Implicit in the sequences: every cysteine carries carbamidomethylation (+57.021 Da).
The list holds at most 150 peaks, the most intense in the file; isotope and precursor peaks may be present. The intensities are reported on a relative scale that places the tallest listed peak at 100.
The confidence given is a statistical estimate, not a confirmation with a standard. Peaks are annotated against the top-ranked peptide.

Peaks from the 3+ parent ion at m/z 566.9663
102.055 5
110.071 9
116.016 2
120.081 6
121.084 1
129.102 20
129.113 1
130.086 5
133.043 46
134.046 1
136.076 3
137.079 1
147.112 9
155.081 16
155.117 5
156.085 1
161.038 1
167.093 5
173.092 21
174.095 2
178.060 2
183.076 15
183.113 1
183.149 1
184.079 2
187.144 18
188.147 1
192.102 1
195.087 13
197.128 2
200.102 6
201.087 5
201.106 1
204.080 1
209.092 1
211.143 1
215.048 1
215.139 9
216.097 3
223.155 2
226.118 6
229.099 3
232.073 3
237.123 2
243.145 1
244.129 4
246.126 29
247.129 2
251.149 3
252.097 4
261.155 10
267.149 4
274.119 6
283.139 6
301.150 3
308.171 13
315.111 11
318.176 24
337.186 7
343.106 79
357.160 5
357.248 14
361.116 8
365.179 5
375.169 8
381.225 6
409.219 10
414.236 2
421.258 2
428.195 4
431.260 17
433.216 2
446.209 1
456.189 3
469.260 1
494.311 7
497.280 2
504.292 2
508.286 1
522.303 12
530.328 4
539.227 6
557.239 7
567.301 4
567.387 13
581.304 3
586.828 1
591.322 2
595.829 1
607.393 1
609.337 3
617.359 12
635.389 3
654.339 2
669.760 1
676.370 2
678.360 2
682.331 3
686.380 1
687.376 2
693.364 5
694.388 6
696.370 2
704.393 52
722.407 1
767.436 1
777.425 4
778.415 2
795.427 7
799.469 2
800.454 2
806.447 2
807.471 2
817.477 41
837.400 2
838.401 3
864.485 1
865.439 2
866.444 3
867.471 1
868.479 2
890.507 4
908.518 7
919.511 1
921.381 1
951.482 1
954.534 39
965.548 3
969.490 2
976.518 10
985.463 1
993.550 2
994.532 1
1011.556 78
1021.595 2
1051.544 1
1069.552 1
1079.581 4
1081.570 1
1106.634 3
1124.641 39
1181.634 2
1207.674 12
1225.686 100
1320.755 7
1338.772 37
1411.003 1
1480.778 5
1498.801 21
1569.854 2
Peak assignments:
- 102.06: a1
- 110.07: immonium H
- 129.10: y1-H2O
- 130.09: y1-NH3
- 133.04: immonium C(cam)
- 134.05: immonium C(cam) isotope
- 147.11: y1
- 167.09: int(GH-CO)
- 173.09: a2
- 174.10: a2 isotope
- 183.08: b2-H2O
- 184.08: b2-H2O isotope
- 187.14: int(IT-CO)
- 188.15: int(IT-CO) isotope
- 195.09: int(GH)
- 197.13: int(IT-H2O)
- 201.09: b2
- 204.08: int(AC-CO)
- 215.14: int(IT)
- 223.16: int(HL-CO)
- 232.07: int(AC)
- 243.15: y2-H2O
- 244.13: y2-NH3
- 246.13: int(CI-CO)
- 247.13: int(CI-CO) isotope
- 251.15: int(HL)
- 261.16: y2
- 274.12: int(CI)
- 301.15: y3-NH3
- 308.17: int(LGH)
- 318.18: y3
- 343.11: b3-H2O
- 357.16: int(CIT-H2O)
- 361.12: b3
- 375.17: int(CIT)
- 409.22: int(TLGH)
- 414.24: y4-NH3
- 421.26: int(LGHL)
- 431.26: y4
- 446.21: int(ACIT)
- 456.19: b4-H2O
- 469.26: y9-NH3 2+
- 497.28: y10-H2O 2+
- 530.33: y5
- 557.24: b5-H2O
- 617.36: y6
- 686.38: y7-H2O
- 704.39: y7
- 799.47: y8-H2O
- 800.45: y8-NH3
- 817.48: y8
- 954.53: y9
- 993.55: y10-H2O
- 994.53: y10-NH3
- 1011.56: y10
- 1106.63: y11-H2O
- 1124.64: y11
- 1207.67: y12-H2O
- 1225.69: y12
- 1320.76: y13-H2O
- 1338.77: y13
- 1480.78: y14-H2O
- 1498.80: y14
Top hit: EACITLGHLSSVLGNK [high, 99%]
Theoretical neutral mass: 1697.8771 Da; Mass error: +0.0 ppm; Intensity explained: 76%; Backbone bonds with an ion: 14 of 15; Residues the ladder does not order: E1-A2

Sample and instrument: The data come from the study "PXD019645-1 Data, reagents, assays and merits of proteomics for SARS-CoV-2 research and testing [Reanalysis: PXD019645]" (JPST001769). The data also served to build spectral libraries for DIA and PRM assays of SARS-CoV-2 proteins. The digest was prepared with trypsin. Acquired on Orbitrap Fusion Lumos.